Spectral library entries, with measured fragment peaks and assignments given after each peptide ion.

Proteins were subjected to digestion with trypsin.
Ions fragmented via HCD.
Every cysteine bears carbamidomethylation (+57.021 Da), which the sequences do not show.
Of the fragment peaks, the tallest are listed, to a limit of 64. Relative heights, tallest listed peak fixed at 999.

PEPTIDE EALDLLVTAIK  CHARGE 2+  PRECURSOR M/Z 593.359
	<129.1026, 288> (y1-H2O)
	<130.0866, 243> (y1-NH3)
	<131.0811, 143>
	<136.0761, 259>
	<143.1177, 375>
	<147.1129, 378> (y1)
	<155.0818, 148>
	<157.1336, 999>
	<159.0769, 321>
	<171.1136, 299>
	<173.0924, 430> (a2)
	<181.1337, 89>
	<183.0772, 224> (b2-H2O)
	<183.1126, 151>
	<185.1289, 528>
	<187.0717, 182>
	<192.0784, 92>
	<197.1283, 90>
	<201.0878, 282> (b2)
	<201.1238, 243>
	<209.1034, 172>
	<212.1033, 196>
	<215.1377, 100>
	<227.1760, 99>
	<229.1183, 377>
	<238.1188, 347>
	<254.1495, 130> (internal-VTA-H2O)
	<258.1083, 107>
	<260.1973, 153> (y2)
	<272.1613, 94> (internal-VTA)
	<284.1707, 186>
	<286.1399, 348>
	<287.1359, 115>
	<296.1614, 138> (b3-H2O)
	<300.1573, 90> (internal-ALD)
	<331.2352, 135> (y3)
	<342.2017, 159> (internal-LDL)
	<351.2051, 199>
	<355.2093, 103>
	<361.2440, 153>
	<365.1807, 133>
	<367.2356, 124>
	<385.2453, 118> (internal-LVTA)
	<411.1898, 335> (b4-H2O)
	<413.2424, 105> (internal-ALDL)
	<432.2807, 248> (y4)
	<446.7253, 102>
	<467.1949, 106>
	<524.2582, 103>
	<531.3498, 195> (y5)
	<538.2233, 166>
	<545.7743, 113>
	<563.3045, 256>
	<644.4344, 420> (y6)
	<676.3900, 511>
	<757.5232, 303> (y7)
	<775.4539, 321>
	<789.3998, 114>
	<807.4150, 258>
	<872.5500, 482> (y8)
	<890.4837, 839>
	<920.5052, 107>
	<985.6307, 149> (y9)
	<1003.5670, 534>
Conf.: secure, 99%

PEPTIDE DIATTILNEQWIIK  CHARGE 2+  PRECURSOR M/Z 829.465
	<155.0812, 116>
	<157.0969, 161>
	<165.0556, 190>
	<173.0918, 134>
	<173.1293, 293>
	<175.1206, 139>
	<182.0818, 355>
	<185.0926, 124>
	<187.1475, 100>
	<201.1244, 846> (a2)
	<203.1030, 232>
	<215.1410, 119>
	<229.1190, 393> (b2)
	<233.1661, 261>
	<238.1199, 134>
	<254.1510, 138>
	<256.1298, 160>
	<260.1967, 168> (y2)
	<261.1610, 186>
	<267.1502, 103>
	<283.2489, 101>
	<294.1825, 333>
	<295.1660, 388>
	<300.1592, 207> (b3)
	<326.1728, 158>
	<373.2818, 155> (y3)
	<383.1971, 106> (b4-H2O)
	<407.2670, 213>
	<435.2669, 294>
	<466.2332, 336>
	<479.2820, 100>
	<484.2455, 209> (b5-H2O)
	<485.2421, 159>
	<522.2921, 384> (y8^2)
	<559.3597, 290> (y4)
	<591.3665, 107>
	<671.3127, 104>
	<687.4224, 126> (y5)
	<715.4587, 147>
	<724.3505, 181>
	<772.4756, 164>
	<784.3834, 102>
	<816.4732, 135> (y6)
	<850.3973, 359>
	<868.4142, 311>
	<869.5293, 754>
	<870.5308, 999>
	<930.5059, 213> (y7)
	<931.4976, 174>
	<956.5535, 323>
	<957.5665, 590>
	<997.4667, 396>
	<1015.4738, 409>
	<1043.5881, 483> (y8)
	<1052.4939, 301>
	<1071.6389, 185>
	<1157.6616, 122>
	<1162.5519, 297>
	<1183.5699, 121>
	<1199.5723, 199>
	<1217.5565, 208>
	<1257.7133, 161> (y10)
	<1358.7349, 107>
	<1507.2765, 102>
Conf.: secure, 99%

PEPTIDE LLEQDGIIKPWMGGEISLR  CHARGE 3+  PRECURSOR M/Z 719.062
	<159.0921, 49> (imm(W))
	<175.1198, 70> (y1)
	<199.1810, 746> (a2)
	<215.1398, 40> (internal-LE-CO)
	<227.1759, 337> (b2)
	<240.0991, 137> (internal-EQ-H2O)
	<242.1866, 139> (internal-IK)
	<243.1340, 58> (internal-LE)
	<244.0963, 46>
	<248.1606, 32>
	<256.1457, 42> (internal-PW-CO)
	<258.1091, 36> (internal-EQ)
	<258.1453, 33>
	<284.1397, 121> (internal-PW)
	<286.1407, 170> (internal-DGI)
	<301.1168, 44> (internal-QDG)
	<355.1260, 79> (internal-EQD-H2O)
	<356.2215, 55> (b3)
	<369.1786, 36>
	<373.1353, 37> (internal-EQD)
	<373.2425, 32>
	<375.2365, 59> (y3)
	<386.2034, 36>
	<397.1748, 46>
	<399.2241, 45> (internal-DGII)
	<412.1476, 87>
	<414.2008, 55> (internal-QDGI)
	<480.2101, 35>
	<488.3186, 75> (y4)
	<497.2357, 71>
	<510.2644, 32>
	<515.2441, 44>
	<525.2316, 53>
	<543.2551, 63>
	<573.2930, 118> (y10^2)
	<594.9911, 36>
	<628.3326, 52> (y11-H2O^2)
	<637.3434, 145> (y11^2)
	<638.3284, 107>
	<656.3355, 44> (b6)
	<674.3851, 62> (y6)
	<693.8846, 56> (y12^2)
	<731.4048, 390> (y7)
	<778.9349, 87> (y14^2)
	<779.4355, 140> (y14^2 13C)
	<836.4543, 145> (y15^2)
	<862.4443, 207> (y8)
	<891.9689, 61> (y16-NH3^2)
	<892.4629, 73> (y16-NH3^2 13C)
	<900.4811, 93> (y16^2)
	<900.9822, 145> (y16^2 13C)
	<955.9971, 54> (y17-H2O^2)
	<956.4974, 76> (y17-NH3^2)
	<964.9964, 213> (y17^2)
	<1011.6555, 55>
	<1021.5461, 73> (y18^2)
	<1048.5197, 117> (y9)
	<1128.5743, 33>
	<1145.5795, 999> (y10)
	<1146.2758, 37>
	<1196.7351, 72>
	<1273.6896, 158> (y11)
	<1274.6750, 138>
	<1386.7389, 108> (y12)
Conf.: secure, 99%

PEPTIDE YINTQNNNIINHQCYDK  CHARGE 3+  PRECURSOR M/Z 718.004
	<171.0767, 57>
	<174.1174, 46>
	<175.1186, 75>
	<178.0539, 87>
	<186.0878, 53>
	<200.1402, 59>
	<210.0258, 999>
	<211.0084, 81>
	<212.0434, 75>
	<216.0979, 95>
	<229.0954, 65>
	<232.1389, 68>
	<249.1602, 937> (a2)
	<262.1404, 115> (y2)
	<268.0158, 78>
	<277.1550, 162> (b2)
	<284.1259, 67>
	<314.0737, 429>
	<333.1893, 90>
	<391.1964, 67> (b3)
	<425.2090, 63> (y3)
	<434.7981, 52>
	<442.0836, 67>
	<494.0713, 61>
	<499.1021, 104>
	<532.2823, 85>
	<585.2333, 48> (y4)
	<618.1809, 79>
	<692.3113, 322>
	<695.2918, 71> (y5-H2O)
	<701.1055, 112>
	<709.8094, 67>
	<766.8498, 89> (y12^2)
	<767.3527, 105> (y12^2 13C)
	<791.3818, 221>
	<799.3690, 67>
	<822.3707, 133> (y13-NH3^2)
	<832.3901, 60>
	<850.3416, 130> (y6)
	<881.9026, 100>
	<929.9092, 131> (y15-NH3^2)
	<938.4338, 199> (y15^2)
	<964.4080, 167> (y7)
	<965.3978, 82>
	<995.4824, 312>
	<1007.4576, 61>
	<1077.4838, 214> (y8)
	<1087.4340, 74>
	<1210.5101, 96>
	<1227.5215, 171>
	<1532.7076, 68> (y12)
Conf.: secure, 99%